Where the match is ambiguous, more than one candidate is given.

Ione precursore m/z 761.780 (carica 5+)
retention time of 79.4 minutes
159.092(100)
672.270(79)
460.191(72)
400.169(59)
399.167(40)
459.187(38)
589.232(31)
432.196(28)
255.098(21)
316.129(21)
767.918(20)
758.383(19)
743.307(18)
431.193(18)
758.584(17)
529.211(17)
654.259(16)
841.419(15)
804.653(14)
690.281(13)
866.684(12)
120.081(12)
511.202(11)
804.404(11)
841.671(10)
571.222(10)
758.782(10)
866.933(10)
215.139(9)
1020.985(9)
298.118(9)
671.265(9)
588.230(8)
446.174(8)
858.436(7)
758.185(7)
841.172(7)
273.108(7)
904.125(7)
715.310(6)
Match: QTLTFFDELHNVGRDHGTSDFRESLVSLVQNSR - low
Interpreted peaks: 767.918 = y13++ | 858.436 = y23+++ | 904.125 = y24+++ +H | 758.185 = p-H2O^5 | 758.383 = p-NH3^5 | 120.081 = Imm-F | 758.584 = p-NH3^5 iso1 | 758.782 = p-NH3^5 iso2

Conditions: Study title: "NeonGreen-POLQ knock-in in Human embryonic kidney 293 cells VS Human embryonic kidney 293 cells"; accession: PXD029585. The analysed material came from Homo sapiens. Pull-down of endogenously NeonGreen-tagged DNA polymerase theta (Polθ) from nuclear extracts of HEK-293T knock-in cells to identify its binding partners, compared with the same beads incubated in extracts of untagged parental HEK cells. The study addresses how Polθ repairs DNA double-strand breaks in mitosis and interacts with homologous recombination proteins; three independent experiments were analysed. Recorded for this sample: strain: HEK-293T; material: nuclear extract; extract: mNeonGreen-Trap immunoprecipitation. Proteins were subjected to digestion with trypsin. The fragmentation method was HCD, and the measurements were made on Orbitrap Exploris 480.